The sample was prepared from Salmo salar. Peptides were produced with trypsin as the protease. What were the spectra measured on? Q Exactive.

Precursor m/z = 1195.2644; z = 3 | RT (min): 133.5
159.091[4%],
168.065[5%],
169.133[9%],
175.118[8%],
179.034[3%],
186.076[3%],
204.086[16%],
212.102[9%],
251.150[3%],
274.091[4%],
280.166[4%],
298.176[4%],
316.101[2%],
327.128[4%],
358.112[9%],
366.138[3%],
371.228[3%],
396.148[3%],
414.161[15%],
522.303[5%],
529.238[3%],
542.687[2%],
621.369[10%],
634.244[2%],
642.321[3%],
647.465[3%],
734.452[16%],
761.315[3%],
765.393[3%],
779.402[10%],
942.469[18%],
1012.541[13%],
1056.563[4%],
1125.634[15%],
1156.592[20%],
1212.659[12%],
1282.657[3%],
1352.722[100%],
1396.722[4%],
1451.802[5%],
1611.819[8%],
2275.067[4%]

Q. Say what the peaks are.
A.
1352.722  y(11)
1156.592  y(9)
942.469  y(7)
734.452  b(7)
414.161  PNSD internal
1125.634  b(10)
1012.541  b(9)
1212.659  b(11)
621.369  b(6)
779.402  y(6)
212.102  PN internal
175.118  y(1)
1611.819  y(13)
1451.802  y(12)
522.303  y(4)
298.176  LSP internal
280.166  LSP-H2O internal
1396.722  b(13)
2275.067  y(19)
371.228  b(4)
529.238  HIYD internal
251.150  IH internal

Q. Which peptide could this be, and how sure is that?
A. GSLIIHIYDLSPSPNSDYC(cam)VPVTLYQEFTVR
Confidence in the match: almost certain

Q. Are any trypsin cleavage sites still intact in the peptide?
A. It has none.

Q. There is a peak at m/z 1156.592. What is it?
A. m/z 1156.592 corresponds to y(9), i.e. the last 9 residues (TLYQEFTVR), charge 1+.